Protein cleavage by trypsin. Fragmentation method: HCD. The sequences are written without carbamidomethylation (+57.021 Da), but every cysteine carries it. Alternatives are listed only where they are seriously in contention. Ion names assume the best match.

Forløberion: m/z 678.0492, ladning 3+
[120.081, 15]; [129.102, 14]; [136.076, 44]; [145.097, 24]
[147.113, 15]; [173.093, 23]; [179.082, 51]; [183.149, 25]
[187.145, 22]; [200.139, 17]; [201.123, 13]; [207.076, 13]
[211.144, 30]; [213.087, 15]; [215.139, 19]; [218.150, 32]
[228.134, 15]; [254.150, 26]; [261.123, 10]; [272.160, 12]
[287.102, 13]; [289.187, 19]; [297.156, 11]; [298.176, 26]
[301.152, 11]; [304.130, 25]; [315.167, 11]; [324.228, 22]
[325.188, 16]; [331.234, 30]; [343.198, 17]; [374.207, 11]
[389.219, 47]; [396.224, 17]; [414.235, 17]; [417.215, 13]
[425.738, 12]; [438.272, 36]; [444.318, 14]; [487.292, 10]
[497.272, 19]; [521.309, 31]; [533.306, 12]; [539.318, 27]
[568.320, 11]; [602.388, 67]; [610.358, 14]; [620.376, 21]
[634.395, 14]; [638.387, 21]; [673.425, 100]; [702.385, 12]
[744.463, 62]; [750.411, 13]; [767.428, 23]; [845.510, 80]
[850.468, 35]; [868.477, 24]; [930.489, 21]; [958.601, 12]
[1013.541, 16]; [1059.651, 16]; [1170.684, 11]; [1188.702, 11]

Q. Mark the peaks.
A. y1 +K (147.113); y2 +A (218.150); y3 +I (331.234); y4 +L (444.318); y6 +GT (602.388); y7 +A (673.425); y8 +A (744.463); y9 +T (845.510); y10 +L (958.601); y11 +T (1059.651); y16+++ (539.318); b1 +[Carbamyl]-Y (207.076); b2 +P (304.130); b3 +L (417.215); y1-H2O (129.102); y2-H2O (200.139); y2-NH3 (201.123); y12-H2O (1170.684); a1 (179.082); a3 (389.219); int TA-CO (145.097); int TA (173.093); int PL-CO (183.149); int TL-CO (187.145); int PL (211.144); int TL (215.139); int LN (228.134); int GTL-H2O (254.150); int GTL (272.160); int NTV-H2O (297.156); int TAAG (301.152); int NTV (315.167); int PLL (324.228); int AGTL (343.198); int PLLN (438.272); int PLLNTV (638.387); imm Y (136.076)

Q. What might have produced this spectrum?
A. [Carbamyl]-YPLLNTVETLTAAGTLIAK
How sure: 99%